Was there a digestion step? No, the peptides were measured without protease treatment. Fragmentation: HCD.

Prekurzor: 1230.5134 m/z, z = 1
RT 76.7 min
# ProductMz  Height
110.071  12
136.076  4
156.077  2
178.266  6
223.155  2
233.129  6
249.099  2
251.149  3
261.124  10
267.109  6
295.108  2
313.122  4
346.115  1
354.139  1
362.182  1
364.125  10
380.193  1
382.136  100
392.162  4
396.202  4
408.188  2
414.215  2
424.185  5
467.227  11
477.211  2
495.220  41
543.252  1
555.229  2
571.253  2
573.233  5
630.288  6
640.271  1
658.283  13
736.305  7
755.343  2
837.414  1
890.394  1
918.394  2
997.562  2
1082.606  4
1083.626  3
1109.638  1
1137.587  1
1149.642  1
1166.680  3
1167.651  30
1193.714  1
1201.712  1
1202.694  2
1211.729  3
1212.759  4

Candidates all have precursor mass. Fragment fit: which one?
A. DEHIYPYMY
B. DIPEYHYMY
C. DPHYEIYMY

It's A: DEHIYPYMY.

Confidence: 99%
Identified fragments: 313.122: y2 +MY; 573.233: y4 +PY; 736.305: y5 +Y; 382.136: b3 +DEH; 495.220: b4 +I; 658.283: b5 +Y; 755.343: b6 +P; 918.394: b7 +Y; 555.229: y4-H2O; 477.211: b4-H2O; 640.271: b5-H2O; 354.139: a3; 467.227: a4; 630.288: a5; 223.155: internal HI-CO; 233.129: internal YP-CO; 249.099: internal EH-H2O; 251.149: internal HI; 261.124: internal YP; 267.109: internal EH; 362.182: internal EHI-H2O; 380.193: internal EHI; 392.162: internal PYM; 414.215: internal HIY; 424.185: internal YPY; 543.252: internal EHIY; 110.071: immonium H; 136.076: immonium Y